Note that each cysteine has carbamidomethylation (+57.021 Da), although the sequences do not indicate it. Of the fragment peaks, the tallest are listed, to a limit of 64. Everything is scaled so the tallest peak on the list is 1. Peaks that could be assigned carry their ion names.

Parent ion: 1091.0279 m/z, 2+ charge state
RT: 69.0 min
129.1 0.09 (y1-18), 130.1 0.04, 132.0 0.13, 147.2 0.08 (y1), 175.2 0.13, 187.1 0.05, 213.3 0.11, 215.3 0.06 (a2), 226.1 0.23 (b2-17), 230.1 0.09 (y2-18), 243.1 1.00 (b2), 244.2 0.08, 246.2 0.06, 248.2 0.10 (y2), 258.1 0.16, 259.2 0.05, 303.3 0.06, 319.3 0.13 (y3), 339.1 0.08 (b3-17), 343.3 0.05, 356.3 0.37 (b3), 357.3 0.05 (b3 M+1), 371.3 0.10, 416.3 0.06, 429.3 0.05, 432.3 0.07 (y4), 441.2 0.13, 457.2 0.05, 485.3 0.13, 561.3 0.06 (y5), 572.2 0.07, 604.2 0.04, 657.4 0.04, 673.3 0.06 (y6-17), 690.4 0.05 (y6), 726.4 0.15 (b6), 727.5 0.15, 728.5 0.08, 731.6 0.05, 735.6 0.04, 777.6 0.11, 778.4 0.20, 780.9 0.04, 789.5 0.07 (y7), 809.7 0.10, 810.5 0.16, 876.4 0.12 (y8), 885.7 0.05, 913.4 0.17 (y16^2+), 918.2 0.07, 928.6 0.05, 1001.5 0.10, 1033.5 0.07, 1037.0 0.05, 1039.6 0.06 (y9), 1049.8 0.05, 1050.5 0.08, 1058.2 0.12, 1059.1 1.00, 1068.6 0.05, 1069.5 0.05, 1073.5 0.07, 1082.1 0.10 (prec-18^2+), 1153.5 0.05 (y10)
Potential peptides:
- NQIPCLNSTNYSVEEIATK: confident, 99%
Modified residues: only the fixed ones; Molecular formula: C92H149N25O34S; Calculated mass: 2180.0419 Da; Share of listed intensity explained: 43%; Bonds covered: 13 of 18; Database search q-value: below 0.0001

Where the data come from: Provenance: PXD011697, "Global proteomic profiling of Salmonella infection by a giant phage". Sample conditions: organism: Salmonella enterica serovar Typhimurium; material: cells; medium: M9CA medium with glucose. Proteins were cut into peptides with trypsin. The peptides were measured on Orbitrap Fusion Lumos. Fragment m/z values are accurate only to about 0.5.